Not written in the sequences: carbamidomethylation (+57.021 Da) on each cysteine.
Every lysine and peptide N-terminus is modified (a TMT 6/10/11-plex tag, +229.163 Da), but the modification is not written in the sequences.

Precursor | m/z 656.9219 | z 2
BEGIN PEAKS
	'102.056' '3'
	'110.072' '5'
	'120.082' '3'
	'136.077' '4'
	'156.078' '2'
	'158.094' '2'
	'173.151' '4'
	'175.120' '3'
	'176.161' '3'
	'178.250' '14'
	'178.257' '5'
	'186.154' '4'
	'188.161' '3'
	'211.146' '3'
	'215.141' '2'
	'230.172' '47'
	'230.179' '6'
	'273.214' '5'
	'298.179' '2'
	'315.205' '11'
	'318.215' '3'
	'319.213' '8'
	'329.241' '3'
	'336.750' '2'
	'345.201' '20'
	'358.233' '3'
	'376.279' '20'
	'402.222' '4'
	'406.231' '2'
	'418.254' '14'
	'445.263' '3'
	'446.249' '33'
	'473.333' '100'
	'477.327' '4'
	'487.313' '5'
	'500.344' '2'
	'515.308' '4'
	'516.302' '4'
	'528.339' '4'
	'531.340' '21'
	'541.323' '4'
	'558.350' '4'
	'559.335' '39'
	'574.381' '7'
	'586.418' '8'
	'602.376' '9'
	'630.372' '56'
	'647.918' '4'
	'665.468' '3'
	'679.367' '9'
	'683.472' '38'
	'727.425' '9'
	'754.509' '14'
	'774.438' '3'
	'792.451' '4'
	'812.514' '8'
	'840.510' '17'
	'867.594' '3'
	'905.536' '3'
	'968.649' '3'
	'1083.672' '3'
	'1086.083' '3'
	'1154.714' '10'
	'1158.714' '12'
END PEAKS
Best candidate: DTLAPLPK, almost certain
Molecular formula: C55[13C]8H107N11[15N]2O16
Theoretical neutral mass: 1311.8168 Da
Matched intensity: 71%
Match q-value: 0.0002
Protein: Periplasmic solute binding protein (Dhaf_0042, B8FY06)
Residues the ladder does not order: none
Labelled peaks:
| m/z | ion |
|---|---|
| 211.15 | int PL |
| 215.14 | int TL |
| 230.17 | cleaved tag |
| 345.20 | b1 |
| 376.28 | y1 |
| 418.25 | a2 |
| 446.25 | b2 |
| 473.33 | y2 |
| 531.34 | a3 |
| 541.32 | b3-H2O |
| 559.34 | b3 |
| 586.42 | y3 |
| 602.38 | a4 |
| 630.37 | b4 |
| 647.92 | precursor-H2O²⁺ |
| 683.47 | y4 |
| 727.43 | b5 |
| 754.51 | y5 |
| 812.51 | a6 |
| 840.51 | b6 |
| 867.59 | y6 |
| 968.65 | y7 |

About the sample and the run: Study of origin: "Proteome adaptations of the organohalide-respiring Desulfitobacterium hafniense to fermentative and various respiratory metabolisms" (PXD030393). The sample was obtained from Desulfitobacterium hafniense DCB-2. The sample was digested using trypsin. Instrument: Orbitrap Fusion Lumos; fragmentation: HCD.